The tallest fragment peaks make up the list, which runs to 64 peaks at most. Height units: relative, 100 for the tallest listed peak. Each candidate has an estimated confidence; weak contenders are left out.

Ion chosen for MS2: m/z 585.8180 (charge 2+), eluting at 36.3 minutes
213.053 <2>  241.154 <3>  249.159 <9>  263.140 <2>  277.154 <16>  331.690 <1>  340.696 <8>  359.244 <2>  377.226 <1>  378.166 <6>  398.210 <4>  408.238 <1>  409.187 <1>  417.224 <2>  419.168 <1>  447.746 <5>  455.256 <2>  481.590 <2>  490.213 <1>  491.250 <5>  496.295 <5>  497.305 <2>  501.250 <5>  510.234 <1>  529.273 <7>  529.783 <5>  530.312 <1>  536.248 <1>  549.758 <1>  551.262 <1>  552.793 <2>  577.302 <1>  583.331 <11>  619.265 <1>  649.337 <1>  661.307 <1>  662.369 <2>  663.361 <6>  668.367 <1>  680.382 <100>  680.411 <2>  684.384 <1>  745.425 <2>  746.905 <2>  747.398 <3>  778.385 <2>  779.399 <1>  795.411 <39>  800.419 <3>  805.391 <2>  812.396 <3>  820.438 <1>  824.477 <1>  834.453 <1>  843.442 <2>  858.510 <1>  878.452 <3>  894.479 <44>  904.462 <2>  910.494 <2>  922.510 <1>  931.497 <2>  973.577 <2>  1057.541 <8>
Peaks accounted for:
a2	249.159
int. YV	263.140
b2	277.154
y6-H2O++	331.690
y6++	340.696
y3	359.244
int. YVD	378.166
y7++	398.210
y8++	447.746
b4	491.250
y4	496.295
y9++	529.273
precursor-NH3++	577.302
y5	583.331
y6-H2O	662.369
y6-NH3	663.361
y6	680.382
y7-NH3	778.385
y7	795.411
b7	812.396
y8	894.479
y9	1057.541
Top candidate: LYVDPSHVAR[+14.0157]
Chance of being right: 85%
Not ruled out: none of these 15%
PTMs: methylation on R10; Molecular formula: C53H83N15O15; Bond coverage: 7 of 9; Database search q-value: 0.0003

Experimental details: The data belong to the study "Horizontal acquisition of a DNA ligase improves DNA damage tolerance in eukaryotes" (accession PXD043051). Organism: Adineta vaga. Sample details: material: whole animal soluble protein extract. Enzyme used for proteolysis: trypsin. The mass spectrometer used for acquisition was timsTOF Pro.